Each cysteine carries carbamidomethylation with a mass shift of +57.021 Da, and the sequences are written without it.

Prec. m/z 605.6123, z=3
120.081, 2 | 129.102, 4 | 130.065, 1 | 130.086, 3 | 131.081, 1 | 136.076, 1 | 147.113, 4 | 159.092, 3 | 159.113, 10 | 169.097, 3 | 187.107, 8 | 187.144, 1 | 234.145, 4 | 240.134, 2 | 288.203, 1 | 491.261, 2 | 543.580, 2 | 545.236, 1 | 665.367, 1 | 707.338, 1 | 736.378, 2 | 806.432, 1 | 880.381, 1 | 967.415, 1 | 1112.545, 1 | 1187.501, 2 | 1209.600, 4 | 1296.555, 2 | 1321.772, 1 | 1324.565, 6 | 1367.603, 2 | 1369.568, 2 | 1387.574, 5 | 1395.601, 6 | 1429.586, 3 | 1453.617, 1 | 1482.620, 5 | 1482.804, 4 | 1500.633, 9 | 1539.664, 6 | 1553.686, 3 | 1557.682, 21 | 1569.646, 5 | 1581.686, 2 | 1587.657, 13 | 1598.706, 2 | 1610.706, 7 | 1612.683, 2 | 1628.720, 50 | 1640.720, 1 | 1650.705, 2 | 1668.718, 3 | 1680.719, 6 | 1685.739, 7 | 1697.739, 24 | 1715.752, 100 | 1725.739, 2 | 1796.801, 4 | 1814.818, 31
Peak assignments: {"y1-H2O": 129.102, "y1-NH3": 130.086, "y1": 147.113, "W immonium": 159.092, "a2": 159.113, "b2-H2O": 169.097, "b2": 187.107, "y2": 234.145, "b3-H2O": 240.134, "y4": 491.261, "y15 3+": 543.580, "y6": 707.338, "b13": 1324.565, "a14": 1367.603, "y12-H2O": 1369.568, "y12": 1387.574, "b14": 1395.601, "y14-H2O": 1539.664, "a15": 1553.686, "y14": 1557.682, "b15": 1581.686, "y15-H2O": 1610.706, "y15": 1628.720, "a16": 1640.720, "b16-H2O": 1650.705, "b16": 1668.718, "y16-H2O": 1697.739, "y16": 1715.752, "parent": 1814.818}
Ranked matches:
  VSAGLAENQSLSEAWSK with a calcium ion in place of two protons (+37.947 Da); the site is not settled, high
From protein: Photosystem II CP47 reaction center protein (psbB, Q3C1K3) | Neutral mass: 1813.815 Da

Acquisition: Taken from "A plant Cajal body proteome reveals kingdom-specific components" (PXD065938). Sample species: Nicotiana benthamiana. Conditions of this sample: material: leaf nuclear fractions and isolated Cajal bodies; extract: fluorescence-activated sorted nuclei and particles, crosslink reversed; method: label-free, Orbitrap Exploris 480, top20 HCD; pooled peak list. For digestion, trypsin was used. Multiply charged fragments may be listed at their singly charged m/z, since the data were charge-deconvoluted.